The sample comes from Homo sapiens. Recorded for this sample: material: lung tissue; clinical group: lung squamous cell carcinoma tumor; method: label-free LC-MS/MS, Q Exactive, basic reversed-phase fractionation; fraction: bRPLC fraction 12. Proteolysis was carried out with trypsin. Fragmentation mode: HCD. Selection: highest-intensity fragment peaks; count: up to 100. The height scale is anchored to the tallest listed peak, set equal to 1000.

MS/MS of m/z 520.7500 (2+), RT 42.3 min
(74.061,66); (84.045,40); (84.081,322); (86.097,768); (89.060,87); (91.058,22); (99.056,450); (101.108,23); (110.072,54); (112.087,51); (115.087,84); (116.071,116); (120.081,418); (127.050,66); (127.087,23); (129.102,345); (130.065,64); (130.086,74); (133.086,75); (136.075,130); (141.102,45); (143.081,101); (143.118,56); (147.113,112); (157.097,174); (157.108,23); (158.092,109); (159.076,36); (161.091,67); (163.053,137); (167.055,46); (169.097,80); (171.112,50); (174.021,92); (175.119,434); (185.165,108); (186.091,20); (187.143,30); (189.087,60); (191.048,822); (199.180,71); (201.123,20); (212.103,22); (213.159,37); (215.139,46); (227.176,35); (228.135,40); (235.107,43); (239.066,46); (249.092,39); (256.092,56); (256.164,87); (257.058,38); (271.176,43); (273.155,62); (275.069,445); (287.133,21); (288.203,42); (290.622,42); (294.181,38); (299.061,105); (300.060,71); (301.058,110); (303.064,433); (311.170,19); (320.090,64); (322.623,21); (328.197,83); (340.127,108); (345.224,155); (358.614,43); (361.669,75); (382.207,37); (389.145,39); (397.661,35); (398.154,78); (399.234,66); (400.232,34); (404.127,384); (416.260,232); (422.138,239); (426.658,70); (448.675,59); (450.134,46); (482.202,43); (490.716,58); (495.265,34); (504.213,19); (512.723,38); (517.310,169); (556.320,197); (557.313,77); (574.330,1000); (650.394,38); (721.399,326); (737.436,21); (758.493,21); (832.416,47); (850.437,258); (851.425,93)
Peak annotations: 574.330 y6 | 191.048 b1 | 86.097 L/I immonium | 175.119 y1 | 120.081 F immonium | 721.399 y7 | 850.437 y8 | 416.260 y4 | 556.320 y6-H2O | 517.310 y5 | 345.224 y3 | 163.053 a1 | 158.092 y1-NH3 | 328.197 y3-NH3 | 399.234 y4-NH3 | 74.061 T immonium | 320.090 b2 | 256.092 b2-CH4SO | 143.118 int. GL-CO | 112.087 R-NH3 immonium | 171.112 int. GL | 271.176 y2-NH3 | 288.203 y2 | 84.045 E-H2O immonium | 159.076 int. GT | 157.108 y1-H2O | 287.133 int. GTAG
Leading candidate: [Carbamyl]-M[Oxidation]EFGTAGLR (prob. 90%)
Molecular formula: C43H69N13O15S | Calculated monoisotopic mass: 1039.4757 Da | Mass error: +9.4 ppm | Matched intensity: 47% | Bond coverage: 8 of 8 | Protein match: Phosphopentomutase (PGM2, Q96G03) | Neutral mass: 1039.485 Da